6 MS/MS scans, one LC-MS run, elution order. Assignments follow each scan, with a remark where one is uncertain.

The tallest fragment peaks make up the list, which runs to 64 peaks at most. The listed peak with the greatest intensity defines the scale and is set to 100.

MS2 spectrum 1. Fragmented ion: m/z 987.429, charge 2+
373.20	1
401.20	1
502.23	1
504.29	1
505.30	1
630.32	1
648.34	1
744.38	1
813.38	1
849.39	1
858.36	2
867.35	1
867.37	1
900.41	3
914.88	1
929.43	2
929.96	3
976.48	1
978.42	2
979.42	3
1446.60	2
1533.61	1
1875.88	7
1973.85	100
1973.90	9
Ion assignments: y_5 (504.29); y_7 +GS (648.34); y_10 +QEA (976.48); y_7-H2O (630.32); b_9-H3PO4 (813.38); b_10-H3PO4 (900.41); parent-H2O++ (978.42); parent (1973.85)
Shortlist: {"LEQASGASS(+79.97)SQEAGSSQAAK": "20%", "LEQASGAS(+79.97)SSQEAGSSQAAK": "15%", "LEQASGASSS(+79.97)QEAGSSQAAK": "15%", "LEQAS(+79.97)GASSSQEAGSSQAAK": "5%"}
The doubt is over which residue is modified.

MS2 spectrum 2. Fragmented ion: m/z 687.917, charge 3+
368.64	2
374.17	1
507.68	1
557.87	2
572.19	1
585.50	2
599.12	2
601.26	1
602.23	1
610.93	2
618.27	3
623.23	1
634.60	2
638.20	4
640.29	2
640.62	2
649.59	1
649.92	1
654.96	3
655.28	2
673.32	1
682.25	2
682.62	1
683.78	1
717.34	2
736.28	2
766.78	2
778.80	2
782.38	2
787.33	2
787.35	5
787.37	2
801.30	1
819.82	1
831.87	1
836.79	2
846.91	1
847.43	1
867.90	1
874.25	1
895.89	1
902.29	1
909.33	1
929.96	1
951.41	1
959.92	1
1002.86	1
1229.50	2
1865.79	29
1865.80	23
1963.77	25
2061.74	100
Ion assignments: y_9++ (638.20); b_6 (787.35); b_11++ (766.78); y_6-H2O (736.28); y_6-H2O++ (368.64); y_8-H3PO4++ (507.68); b_12-H3PO4++ (801.30); b_14-H3PO4++ (909.33); parent-NH3+++ (682.25); parent (2061.74)
Shortlist: {"RHQYSDYDY(+79.97)HSS(+79.97)SEK": "35%", "RHQYSDYDYHS(+79.97)S(+79.97)SEK": "20%", "RHQYSDYDY(+79.97)HSSS(+79.97)EK": "10%", "RHQYSDYDYHS(+79.97)SS(+79.97)EK": "5%"}
The doubt is over which residue is modified.

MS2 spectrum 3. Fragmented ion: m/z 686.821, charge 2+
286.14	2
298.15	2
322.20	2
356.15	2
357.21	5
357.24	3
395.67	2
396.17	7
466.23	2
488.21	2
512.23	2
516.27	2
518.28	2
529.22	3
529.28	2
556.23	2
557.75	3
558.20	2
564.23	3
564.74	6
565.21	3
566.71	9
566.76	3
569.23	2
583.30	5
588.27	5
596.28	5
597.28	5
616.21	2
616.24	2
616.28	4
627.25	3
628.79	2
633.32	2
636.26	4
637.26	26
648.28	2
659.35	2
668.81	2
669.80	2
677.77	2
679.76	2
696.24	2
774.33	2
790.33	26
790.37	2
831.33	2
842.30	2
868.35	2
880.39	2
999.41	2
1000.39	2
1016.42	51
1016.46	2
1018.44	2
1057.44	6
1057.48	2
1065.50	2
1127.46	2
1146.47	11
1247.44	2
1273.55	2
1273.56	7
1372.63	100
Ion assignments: y_3 +Y(+79.97)FR (565.21); y_5 +PQ (790.33); y_5++ (395.67); y_7 +PE (1016.42); y_9 +KE (1273.56); b_3 +VKE (357.21); b_5 +PE (583.30); y_7-NH3 (999.41); y_8-H2O (1127.46); y_8-H2O++ (564.23); parent (1372.63); int EPE (356.15)
Shortlist: {"VKEPEPQY(+79.97)FR": "90%"}
Modified residues: phosphorylation on Y8
Formula: C60H90N15O20P
Calculated mass: 1371.6224 Da
Bonds covered: 4 of 9

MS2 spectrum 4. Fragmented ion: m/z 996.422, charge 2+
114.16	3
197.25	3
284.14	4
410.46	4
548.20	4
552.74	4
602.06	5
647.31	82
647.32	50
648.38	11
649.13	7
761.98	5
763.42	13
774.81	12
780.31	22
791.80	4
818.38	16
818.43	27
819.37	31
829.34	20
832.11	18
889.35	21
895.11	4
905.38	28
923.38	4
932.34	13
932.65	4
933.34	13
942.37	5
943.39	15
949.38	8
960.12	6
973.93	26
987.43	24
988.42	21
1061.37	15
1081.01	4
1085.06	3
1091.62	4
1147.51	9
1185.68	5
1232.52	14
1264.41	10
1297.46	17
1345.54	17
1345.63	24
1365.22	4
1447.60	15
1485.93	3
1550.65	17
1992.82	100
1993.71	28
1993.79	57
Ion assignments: y_5 (647.31); y_7 +GN (818.38); y_12 (1447.60); y_13++ +T (774.81); b_9 (932.34); b_10 +E (1061.37); b_13 +IGN (1345.54); parent-H2O++ (987.43); b_9 isotope (933.34)
Shortlist: {"VDSAATSGY(+79.97)EIGNPPDYR": "90%"}
Modified residues: phosphorylation on Y9
Formula: C82H123N22O34P
Calculated mass: 1990.8310 Da
Bonds covered: 6 of 17

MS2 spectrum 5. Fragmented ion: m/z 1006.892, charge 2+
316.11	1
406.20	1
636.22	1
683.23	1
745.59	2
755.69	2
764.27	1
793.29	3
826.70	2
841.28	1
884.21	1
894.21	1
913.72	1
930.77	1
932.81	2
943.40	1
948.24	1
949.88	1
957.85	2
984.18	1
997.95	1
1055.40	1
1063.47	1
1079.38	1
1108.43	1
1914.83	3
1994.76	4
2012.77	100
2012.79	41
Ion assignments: y_8 (1063.47); b_7 (764.27); parent (2012.77)
Shortlist: {"S(+79.97)GHSSVEDAQATMELY(+79.97)K": "15%", "SGHS(+79.97)SVEDAQATMELY(+79.97)K": "10%", "S(+79.97)GHSSVEDAQAT(+79.97)MELYK": "10%", "SGHSS(+79.97)VEDAQATMELY(+79.97)K": "10%"}
The doubt is over which residue is modified.

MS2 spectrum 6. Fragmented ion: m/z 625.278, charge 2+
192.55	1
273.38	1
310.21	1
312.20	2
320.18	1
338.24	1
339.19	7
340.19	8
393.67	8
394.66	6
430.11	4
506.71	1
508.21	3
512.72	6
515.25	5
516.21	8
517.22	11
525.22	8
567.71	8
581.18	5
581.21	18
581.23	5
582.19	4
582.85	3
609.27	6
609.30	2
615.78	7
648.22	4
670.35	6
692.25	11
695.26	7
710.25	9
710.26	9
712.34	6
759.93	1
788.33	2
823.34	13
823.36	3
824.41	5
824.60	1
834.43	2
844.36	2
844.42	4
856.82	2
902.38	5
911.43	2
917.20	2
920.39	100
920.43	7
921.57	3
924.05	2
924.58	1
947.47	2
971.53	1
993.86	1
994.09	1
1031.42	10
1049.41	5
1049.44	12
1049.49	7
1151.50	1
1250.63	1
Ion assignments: y_3 +Y(+79.97)YR (581.21); y_4 +E (710.25); y_5 +L (823.34); y_6 +P (920.39); y_7 +E (1049.44); y_7++ (525.22); y_4-H2O (692.25); y_6-H2O (902.38); y_7-H2O (1031.42); y_7-H2O++ (516.21); int EPL (340.19)
Shortlist: {"TVEPLEY(+79.97)YR": "50%", "TVEPLEYY(+79.97)R": "45%"}
The doubt is over which residue is modified.

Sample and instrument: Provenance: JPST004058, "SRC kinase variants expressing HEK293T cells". In terms of species, the sample is from Homo sapiens. HEK293T cells expressing GFP-fused SRC kinase domain variants were compared with GFP-only control cells. Phosphopeptides were enriched and analysed by phosphoproteomics to study the effects of the variants. Proteins were digested with trypsin.